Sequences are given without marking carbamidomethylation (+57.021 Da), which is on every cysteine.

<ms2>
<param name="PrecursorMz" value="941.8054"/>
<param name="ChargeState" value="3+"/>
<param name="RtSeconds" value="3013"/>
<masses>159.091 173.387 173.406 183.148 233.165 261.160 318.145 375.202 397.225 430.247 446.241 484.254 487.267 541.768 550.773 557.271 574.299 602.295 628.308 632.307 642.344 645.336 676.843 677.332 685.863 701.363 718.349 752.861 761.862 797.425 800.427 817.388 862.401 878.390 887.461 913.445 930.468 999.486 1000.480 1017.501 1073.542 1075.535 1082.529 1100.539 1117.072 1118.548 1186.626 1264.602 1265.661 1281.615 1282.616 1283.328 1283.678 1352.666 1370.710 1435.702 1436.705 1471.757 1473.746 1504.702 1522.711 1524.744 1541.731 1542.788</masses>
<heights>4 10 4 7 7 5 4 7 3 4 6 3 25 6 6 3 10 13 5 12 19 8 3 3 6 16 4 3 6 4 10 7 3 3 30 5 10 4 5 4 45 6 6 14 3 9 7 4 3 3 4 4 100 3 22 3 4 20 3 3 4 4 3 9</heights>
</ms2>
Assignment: FLNAQAGDLSTYATSPIWSVVDGPWK, 99%
Mods: none; Matched intensity: 78%; Protein: Periplasmic oligopeptide-binding protein (oppA, A0A0D8FXN5); Position in protein: 243-268; Residues whose order the peaks leave open: F1-L2, G7-D8, P24-K26
What each peak is: 159.091 is immonium W; 233.165 is a2; 261.160 is b2; 375.202 is b3; 397.225 is PIW internal; 430.247 is y3; 446.241 is b4; 484.254 is SPIW internal; 487.267 is y4; 557.271 is b5-17; 574.299 is b5; 602.295 is y5; 628.308 is b6-17; 642.344 is y11^2; 645.336 is b6; 685.863 is y12^2; 701.363 is y6; 800.427 is y7; 817.388 is b8; 887.461 is y8; 913.445 is b9-17; 930.468 is b9; 999.486 is b10-18; 1000.480 is b10-17; 1017.501 is b10; 1073.542 is y9; 1100.539 is b11-18; 1118.548 is b11; 1186.626 is y10; 1265.661 is y11-18; 1281.615 is b12; 1282.616 is b12 M+1; 1283.678 is y11; 1370.710 is y12; 1471.757 is y13; 1522.711 is b15-18; 1542.788 is y14

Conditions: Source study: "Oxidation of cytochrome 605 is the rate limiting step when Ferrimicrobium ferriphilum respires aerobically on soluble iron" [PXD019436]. The sample is from Ferrimicrobium acidiphilum DSM 19497. Recorded for this sample: run type: fraction series; strain: DSM 19497; material: cells; fraction: basic reverse phase fraction 06. Digestion of the proteins employed trypsin. Instrument used: Orbitrap Fusion. Fragmentation used: HCD.